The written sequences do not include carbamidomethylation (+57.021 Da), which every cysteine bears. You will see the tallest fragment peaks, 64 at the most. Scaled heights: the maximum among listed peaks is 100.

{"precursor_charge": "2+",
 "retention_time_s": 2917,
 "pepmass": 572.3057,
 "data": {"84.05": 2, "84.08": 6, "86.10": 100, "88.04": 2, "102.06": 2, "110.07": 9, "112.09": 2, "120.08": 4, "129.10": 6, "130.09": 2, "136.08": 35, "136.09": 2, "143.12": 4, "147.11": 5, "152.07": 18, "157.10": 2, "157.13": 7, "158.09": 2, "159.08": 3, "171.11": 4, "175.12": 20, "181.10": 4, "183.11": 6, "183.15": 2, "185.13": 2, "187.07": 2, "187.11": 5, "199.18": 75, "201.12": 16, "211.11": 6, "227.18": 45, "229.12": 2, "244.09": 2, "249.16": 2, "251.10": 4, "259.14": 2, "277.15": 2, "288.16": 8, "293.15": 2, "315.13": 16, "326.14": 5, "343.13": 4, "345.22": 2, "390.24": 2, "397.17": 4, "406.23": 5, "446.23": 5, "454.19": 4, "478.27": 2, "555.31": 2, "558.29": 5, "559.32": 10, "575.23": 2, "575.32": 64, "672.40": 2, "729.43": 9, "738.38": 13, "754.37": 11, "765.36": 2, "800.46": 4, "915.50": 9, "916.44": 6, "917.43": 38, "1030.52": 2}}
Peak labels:
- y1 +R, 175.12
- y4 +EAA, 446.23
- y5 +I, 559.32
- y6 +L, 672.40
- y7 +G, 729.43
- y8 +A, 800.46
- b2 +EV, 229.12
- y1-NH3, 158.09
- b2-H2O, 211.11
- b3-H2O, 326.14
- b4-H2O, 397.17
- b5-H2O, 454.19
- a1, 102.06
- a2, 201.12
- internal-DAG, 244.09
- E-H2O immonium, 84.05
- L/I immonium, 86.10
- D immonium, 88.04
- R-NH3 immonium, 112.09
Candidate sequences:
1) EVDAGLIEAAR (confident)
Modified residues: none
Elemental formula: C48H82N14O18
Monoisotopic mass: 1142.5932 Da
Precursor error: +3.2 ppm
Bonds covered: 7 of 10
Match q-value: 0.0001
Neutral mass: 1142.597 Da

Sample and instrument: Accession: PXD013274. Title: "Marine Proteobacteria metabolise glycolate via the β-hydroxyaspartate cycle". The sample under study is from Paracoccus denitrificans PD1222. Enzyme used for proteolysis: trypsin. Spectra were acquired on Q Exactive.